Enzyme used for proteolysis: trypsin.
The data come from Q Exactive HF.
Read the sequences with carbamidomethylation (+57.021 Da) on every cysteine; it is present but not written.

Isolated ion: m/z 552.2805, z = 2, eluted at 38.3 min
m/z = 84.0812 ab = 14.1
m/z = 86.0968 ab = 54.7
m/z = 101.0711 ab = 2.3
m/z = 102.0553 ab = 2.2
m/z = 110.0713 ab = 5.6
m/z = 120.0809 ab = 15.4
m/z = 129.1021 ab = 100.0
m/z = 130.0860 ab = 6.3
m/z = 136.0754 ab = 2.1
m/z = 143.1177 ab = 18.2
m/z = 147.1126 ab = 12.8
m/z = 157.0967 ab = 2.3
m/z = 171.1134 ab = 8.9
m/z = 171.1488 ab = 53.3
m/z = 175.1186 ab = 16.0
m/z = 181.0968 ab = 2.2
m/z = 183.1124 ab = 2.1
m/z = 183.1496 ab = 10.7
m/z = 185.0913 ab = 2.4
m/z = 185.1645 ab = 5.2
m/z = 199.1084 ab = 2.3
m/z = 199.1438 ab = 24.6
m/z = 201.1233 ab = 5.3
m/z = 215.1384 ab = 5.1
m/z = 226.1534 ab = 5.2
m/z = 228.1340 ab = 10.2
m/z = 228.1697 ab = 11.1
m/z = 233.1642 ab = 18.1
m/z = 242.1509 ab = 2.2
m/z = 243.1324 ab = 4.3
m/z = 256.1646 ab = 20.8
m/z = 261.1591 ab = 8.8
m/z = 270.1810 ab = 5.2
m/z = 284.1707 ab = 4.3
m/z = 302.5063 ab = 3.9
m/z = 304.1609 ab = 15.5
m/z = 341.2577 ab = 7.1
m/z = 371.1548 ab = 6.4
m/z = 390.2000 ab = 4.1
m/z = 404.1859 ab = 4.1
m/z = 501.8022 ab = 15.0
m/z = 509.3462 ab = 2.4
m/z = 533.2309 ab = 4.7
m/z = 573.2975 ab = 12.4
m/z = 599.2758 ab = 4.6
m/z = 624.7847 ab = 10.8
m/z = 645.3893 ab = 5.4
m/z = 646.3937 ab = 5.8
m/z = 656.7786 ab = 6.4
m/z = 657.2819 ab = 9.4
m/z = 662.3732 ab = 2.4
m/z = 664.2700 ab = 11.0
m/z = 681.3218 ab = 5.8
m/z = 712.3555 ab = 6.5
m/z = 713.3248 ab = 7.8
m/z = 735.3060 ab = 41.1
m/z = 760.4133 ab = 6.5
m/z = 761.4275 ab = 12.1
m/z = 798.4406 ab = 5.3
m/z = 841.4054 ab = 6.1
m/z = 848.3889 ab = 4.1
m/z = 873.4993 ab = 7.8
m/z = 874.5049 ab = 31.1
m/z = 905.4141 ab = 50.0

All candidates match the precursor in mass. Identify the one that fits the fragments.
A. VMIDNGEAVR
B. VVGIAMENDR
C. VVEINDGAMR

B, that is, VVGIAMENDR. b and y ions matched to peaks: 1 for A, 9 for B and 3 for C.

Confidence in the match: confident
Fragment matches: L/I immonium 86.0968, E immonium 102.0553, a2 171.1488, y1 175.1186, b2 199.1438, a3 228.1697, internal-GIA 242.1509, b3 256.1646, internal-VGI 270.1810, y3 404.1859, y4 533.2309, y5 664.2700, y6 735.3060, y7 848.3889, y8 905.4141